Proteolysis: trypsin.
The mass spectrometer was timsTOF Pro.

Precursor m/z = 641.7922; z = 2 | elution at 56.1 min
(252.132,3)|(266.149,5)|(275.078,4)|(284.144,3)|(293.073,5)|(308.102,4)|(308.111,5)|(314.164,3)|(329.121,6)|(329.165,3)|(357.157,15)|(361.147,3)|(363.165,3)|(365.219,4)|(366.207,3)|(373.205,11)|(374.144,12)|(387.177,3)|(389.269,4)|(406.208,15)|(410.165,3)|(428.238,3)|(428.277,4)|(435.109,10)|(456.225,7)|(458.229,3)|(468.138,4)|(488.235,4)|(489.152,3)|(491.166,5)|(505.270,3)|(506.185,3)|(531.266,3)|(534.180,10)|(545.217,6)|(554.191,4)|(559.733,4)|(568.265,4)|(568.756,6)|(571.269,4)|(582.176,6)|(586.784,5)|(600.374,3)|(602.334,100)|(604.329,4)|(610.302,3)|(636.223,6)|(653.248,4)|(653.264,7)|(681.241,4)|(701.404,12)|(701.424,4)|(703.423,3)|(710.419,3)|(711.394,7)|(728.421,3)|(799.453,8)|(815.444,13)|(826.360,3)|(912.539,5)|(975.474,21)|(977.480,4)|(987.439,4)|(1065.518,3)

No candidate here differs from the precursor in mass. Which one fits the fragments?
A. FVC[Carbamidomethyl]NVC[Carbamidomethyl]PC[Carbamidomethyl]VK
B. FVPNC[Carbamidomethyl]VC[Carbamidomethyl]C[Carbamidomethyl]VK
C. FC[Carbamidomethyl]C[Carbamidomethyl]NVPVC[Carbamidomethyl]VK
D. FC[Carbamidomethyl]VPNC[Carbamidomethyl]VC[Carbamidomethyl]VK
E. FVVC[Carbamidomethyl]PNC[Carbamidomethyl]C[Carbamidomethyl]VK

Choose C, FC[Carbamidomethyl]C[Carbamidomethyl]NVPVC[Carbamidomethyl]VK.

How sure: 99%
Interpreted peaks:
- 275.08: internal C[Carbamidomethyl]N
- 308.10: b2
- 357.16: internal PVC[Carbamidomethyl]
- 406.21: y3
- 435.11: internal C[Carbamidomethyl]C[Carbamidomethyl]N
- 456.23: internal VPVC[Carbamidomethyl]
- 468.14: b3
- 488.24: y8^2
- 534.18: internal C[Carbamidomethyl]C[Carbamidomethyl]NV
- 559.73: y9-NH3^2
- 568.27: y9^2
- 582.18: b4
- 602.33: y5
- 653.25: a5
- 681.24: b5
- 701.40: y6
- 815.44: y7
- 975.47: y8